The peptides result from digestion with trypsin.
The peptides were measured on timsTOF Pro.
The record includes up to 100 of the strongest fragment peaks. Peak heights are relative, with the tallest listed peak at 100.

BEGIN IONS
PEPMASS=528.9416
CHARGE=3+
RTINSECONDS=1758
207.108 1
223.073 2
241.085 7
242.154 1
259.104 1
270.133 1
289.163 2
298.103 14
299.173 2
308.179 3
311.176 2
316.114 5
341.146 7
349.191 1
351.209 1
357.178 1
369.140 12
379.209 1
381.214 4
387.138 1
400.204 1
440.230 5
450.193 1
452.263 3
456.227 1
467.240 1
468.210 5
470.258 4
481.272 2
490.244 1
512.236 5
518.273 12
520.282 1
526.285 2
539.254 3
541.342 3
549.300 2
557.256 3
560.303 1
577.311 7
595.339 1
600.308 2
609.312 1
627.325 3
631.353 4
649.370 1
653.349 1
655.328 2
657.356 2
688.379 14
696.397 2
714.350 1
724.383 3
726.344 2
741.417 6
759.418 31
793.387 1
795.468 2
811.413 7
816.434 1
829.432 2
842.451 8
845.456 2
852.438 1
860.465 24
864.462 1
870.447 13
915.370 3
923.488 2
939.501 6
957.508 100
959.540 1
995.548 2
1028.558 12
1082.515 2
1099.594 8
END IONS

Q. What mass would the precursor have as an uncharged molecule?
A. 1583.803 Da; that is (m/z − 1.00728) times 3.

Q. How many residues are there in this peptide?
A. The peptide is 16 residues long.

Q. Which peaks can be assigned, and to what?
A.
  381.214 y3 +FSK
  518.273 y4 +H
  631.353 y5 +L
  688.379 y6 +G
  759.418 y7 +A
  860.465 y8 +T
  957.508 y9 +P
  1028.558 y10 +A
  1099.594 y11 +A
  316.114 b3 +EEG
  557.256 b6 +AVA
  842.451 y8-18
  939.501 y9-18
  470.258 y9-18^2
  241.085 b2-18
  298.103 b3-18
  369.140 b4-18
  468.210 b5-18
  539.254 b6-18
  299.173 int GAVA
  357.178 int EGAV
  379.209 int AGLH
  577.311 int PTAGLH

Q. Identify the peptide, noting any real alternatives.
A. EEGAVAAPTAGLHFSK - 99%

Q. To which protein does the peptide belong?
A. S-adenosylmethionine:tRNA ribosyltransferase-isomerase (queA, A5FMM5), residues 179 to 194.